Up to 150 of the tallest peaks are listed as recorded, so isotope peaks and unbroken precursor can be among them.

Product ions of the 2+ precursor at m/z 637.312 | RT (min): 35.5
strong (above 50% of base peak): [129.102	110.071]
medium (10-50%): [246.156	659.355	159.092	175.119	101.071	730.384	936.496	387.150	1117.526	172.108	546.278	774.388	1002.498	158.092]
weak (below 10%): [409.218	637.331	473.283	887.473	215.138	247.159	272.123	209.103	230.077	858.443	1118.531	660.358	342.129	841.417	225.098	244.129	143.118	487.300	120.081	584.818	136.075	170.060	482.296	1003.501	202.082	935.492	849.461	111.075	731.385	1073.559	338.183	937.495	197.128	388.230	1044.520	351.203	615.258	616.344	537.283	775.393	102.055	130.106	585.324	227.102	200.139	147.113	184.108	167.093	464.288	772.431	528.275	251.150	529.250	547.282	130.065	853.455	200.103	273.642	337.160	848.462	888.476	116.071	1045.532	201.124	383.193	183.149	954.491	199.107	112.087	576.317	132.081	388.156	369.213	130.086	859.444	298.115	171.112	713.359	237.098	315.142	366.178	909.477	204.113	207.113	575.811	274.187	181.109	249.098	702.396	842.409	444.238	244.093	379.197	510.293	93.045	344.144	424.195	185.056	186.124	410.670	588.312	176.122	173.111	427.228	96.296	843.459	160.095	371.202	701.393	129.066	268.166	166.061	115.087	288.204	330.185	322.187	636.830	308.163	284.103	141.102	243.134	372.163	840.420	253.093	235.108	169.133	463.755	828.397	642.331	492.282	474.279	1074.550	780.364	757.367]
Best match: [Carbamidomethyl]-VDDLDIHAYR
Estimated confidence: 90%
PTMs: carbamidomethylation on the N-terminus | Backbone bonds with an ion: 9 of 9 | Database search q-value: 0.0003 | Observed mass: 1272.609 Da
Assignments: 110.071 -> Imm-H, 111.075 -> Imm-H isotope, 112.087 -> Imm-R-NH3, 129.102 -> a1, 130.106 -> a1 isotope, 136.075 -> Imm-Y, 158.092 -> y1-NH3, 175.119 -> y1, 176.122 -> y1 isotope, 181.109 -> int. HA-CO, 207.113 -> int. AY-CO, 209.103 -> int. HA, 235.108 -> int. AY, 244.129 -> a2, 251.150 -> int. IH, 272.123 -> b2, 322.187 -> int. IHA, 330.185 -> y5++, 338.183 -> y2, 344.144 -> int. DDL, 366.178 -> int. DIH, 372.163 -> int. HAY, 387.150 -> b3, 388.156 -> b3 isotope, 409.218 -> y3, 444.238 -> y7++, 529.250 -> y4-NH3, 546.278 -> y4, 547.282 -> y4 isotope, 615.258 -> b5, 642.331 -> y5-NH3, 659.355 -> y5, 660.358 -> y5 isotope, 757.367 -> y6-NH3, 774.388 -> y6, 775.393 -> y6 isotope, 887.473 -> y7, 888.476 -> y7 isotope, 1002.498 -> y8, 1003.501 -> y8 isotope, 1117.526 -> y9, 1118.531 -> y9 isotope

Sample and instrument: Sample: Escherichia coli. The sample was digested using trypsin. Which instrument and fragmentation? Q Exactive and HCD.